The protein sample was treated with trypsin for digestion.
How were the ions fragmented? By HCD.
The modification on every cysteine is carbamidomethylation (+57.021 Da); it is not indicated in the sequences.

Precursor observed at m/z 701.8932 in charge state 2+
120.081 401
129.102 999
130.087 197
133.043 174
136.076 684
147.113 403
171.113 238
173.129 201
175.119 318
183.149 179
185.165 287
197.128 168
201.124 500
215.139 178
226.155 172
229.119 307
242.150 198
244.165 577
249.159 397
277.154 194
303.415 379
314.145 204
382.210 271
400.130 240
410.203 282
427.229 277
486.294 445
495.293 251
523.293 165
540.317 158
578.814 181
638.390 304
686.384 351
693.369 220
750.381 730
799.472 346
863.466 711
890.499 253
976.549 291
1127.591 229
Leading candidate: LGANAILGVSM[+15.9949]AAAK - very strong
Modifications: oxidation on M11; Chemical formula: C60H107N17O19S; Mass error: +4.9 ppm; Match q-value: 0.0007; Observed mass: 1401.772 Da
Fragment assignments: y1-H2O (129.102), y1-NH3 (130.087), y1 (147.113), b2 (171.113), y2-NH3 (201.124), b3 (242.150), int GANA (314.145), b5-NH3 (410.203), b5 (427.229), b6-NH3 (523.293), b6 (540.317), y8-CH4SO (686.384), y8 (750.381), y9-CH4SO (799.472), y9 (863.466), y10 (976.549)